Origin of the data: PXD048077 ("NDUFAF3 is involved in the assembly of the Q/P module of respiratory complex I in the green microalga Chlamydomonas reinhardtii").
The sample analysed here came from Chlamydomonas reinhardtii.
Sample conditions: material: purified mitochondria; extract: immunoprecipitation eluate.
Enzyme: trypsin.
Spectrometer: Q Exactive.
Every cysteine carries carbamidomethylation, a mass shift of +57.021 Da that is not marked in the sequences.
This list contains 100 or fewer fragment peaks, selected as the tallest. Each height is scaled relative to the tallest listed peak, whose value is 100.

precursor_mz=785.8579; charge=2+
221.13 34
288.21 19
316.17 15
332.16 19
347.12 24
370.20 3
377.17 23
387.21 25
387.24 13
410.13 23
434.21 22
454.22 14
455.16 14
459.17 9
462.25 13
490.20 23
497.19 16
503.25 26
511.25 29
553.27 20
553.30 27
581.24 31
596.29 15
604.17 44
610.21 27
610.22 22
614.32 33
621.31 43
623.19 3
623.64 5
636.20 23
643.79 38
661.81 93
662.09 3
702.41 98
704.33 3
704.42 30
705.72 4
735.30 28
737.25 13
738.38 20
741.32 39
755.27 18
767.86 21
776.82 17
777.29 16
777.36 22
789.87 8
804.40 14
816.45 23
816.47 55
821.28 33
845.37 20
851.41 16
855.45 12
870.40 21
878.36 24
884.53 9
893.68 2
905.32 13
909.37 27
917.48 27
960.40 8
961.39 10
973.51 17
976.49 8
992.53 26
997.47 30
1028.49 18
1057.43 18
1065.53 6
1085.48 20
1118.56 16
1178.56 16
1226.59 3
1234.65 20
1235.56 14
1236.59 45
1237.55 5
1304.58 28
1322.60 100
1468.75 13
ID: TFSGDSCNALTELR
Confidence: confident
Other possibilities: none close
Modified residues: only the fixed ones
Monoisotopic mass: 1569.7093 Da
Bond coverage: 7 of 13
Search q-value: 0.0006
Protein match: Radial spoke protein 17 (RSP17, Q27YT8)
Location: 814-827
Protein's organism: Chlamydomonas reinhardtii
Residues whose order the peaks leave open: T1-F2, D5-S6, A9-E12, L13-R14
Identified fragments:
a2	221.13
y2	288.21
b5-H2O	490.20
y12(2+)	661.81
y6	702.41
b7-H2O	737.25
b7	755.27
parent-NH3(2+)	777.36
y7	816.45
y8	976.49
y10	1178.56
y11	1235.56
y12-H2O	1304.58
y12	1322.60